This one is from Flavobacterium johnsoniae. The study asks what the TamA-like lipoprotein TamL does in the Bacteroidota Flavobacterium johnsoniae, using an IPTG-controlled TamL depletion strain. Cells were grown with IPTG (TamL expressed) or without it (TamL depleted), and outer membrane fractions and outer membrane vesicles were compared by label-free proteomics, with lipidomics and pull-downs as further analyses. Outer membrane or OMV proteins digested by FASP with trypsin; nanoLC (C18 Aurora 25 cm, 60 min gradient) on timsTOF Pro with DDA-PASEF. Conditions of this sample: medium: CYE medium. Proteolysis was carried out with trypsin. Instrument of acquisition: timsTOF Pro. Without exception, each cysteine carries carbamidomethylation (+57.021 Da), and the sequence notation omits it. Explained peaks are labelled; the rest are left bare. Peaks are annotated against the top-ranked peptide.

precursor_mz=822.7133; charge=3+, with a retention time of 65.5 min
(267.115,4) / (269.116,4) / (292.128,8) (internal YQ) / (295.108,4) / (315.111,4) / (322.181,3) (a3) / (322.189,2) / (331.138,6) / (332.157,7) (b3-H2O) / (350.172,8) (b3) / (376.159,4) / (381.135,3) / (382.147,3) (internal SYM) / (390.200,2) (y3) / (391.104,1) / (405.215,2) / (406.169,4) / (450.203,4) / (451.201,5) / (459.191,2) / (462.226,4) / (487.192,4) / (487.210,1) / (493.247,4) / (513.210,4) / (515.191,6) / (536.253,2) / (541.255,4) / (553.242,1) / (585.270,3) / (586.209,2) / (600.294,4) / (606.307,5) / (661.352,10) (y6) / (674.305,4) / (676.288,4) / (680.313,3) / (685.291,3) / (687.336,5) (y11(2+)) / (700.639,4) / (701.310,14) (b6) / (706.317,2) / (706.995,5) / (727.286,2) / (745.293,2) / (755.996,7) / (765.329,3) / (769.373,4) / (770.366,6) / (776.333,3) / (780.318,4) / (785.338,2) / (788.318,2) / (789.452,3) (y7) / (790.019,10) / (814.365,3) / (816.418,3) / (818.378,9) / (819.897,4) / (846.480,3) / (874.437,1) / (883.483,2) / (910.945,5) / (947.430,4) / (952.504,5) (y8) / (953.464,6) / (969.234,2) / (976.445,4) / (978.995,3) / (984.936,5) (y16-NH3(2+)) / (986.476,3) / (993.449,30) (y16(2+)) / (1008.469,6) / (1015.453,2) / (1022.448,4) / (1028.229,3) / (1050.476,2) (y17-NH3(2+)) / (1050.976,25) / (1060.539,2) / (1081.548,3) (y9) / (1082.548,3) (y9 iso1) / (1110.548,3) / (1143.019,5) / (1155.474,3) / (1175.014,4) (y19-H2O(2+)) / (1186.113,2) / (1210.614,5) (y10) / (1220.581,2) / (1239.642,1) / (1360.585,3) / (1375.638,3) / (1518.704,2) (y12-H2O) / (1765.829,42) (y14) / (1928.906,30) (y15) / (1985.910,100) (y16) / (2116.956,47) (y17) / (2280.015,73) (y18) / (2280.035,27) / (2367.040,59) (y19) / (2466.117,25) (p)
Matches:
- VSYMGYQTYYEEYKGLTENK | 99%
Theoretical neutral mass: 2465.1097 Da | Source protein: Outer membrane receptor proteins, mostly Fe transport (SAMN05444388_113112, A0A1M5UEQ7) | Position in protein: 81-100 | Taxon: Flavobacterium johnsoniae | Measured neutral mass: 2465.118 Da | Order taken from the database: Q7-Y9, G15-T17, E18-K20